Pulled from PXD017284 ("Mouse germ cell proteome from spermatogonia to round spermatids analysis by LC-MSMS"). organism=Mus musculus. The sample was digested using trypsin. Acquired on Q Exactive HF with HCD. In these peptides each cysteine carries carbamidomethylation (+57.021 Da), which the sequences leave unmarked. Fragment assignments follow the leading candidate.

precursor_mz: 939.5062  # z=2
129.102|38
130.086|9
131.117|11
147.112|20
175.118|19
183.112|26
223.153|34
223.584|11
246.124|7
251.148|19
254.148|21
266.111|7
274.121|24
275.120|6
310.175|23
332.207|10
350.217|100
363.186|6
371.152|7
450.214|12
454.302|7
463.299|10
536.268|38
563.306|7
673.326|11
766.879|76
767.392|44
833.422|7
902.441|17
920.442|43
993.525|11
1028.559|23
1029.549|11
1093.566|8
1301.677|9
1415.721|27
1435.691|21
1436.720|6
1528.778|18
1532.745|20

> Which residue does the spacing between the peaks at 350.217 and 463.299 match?
The residue mass of leucine or isoleucine (L/I) is 113.084, which matches the gap of 113.082.

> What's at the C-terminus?
Lysine, K.

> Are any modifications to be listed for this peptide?
Modifications to report: none.

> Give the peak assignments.
147.112 (y1), 310.175 (y2), 536.268 (y4), 673.326 (y5), 1028.559 (y8), 1301.677 (y11), 1415.721 (y12), 1528.778 (y13), 833.422 (y14²⁺), 350.217 (b3), 463.299 (b4), 129.102 (y1-H2O), 130.086 (y1-NH3), 332.207 (b3-H2O)

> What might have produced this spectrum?
1. LVHINTTALLEHPEYK (prob. 0.99)
Probable co-eluting peptide: LCAPPMNTQTSLLSSEK [z=2] - 274.121 (b2), 363.186 (y3), 450.214 (y4), 1093.566 (y10), 1532.745 (y14)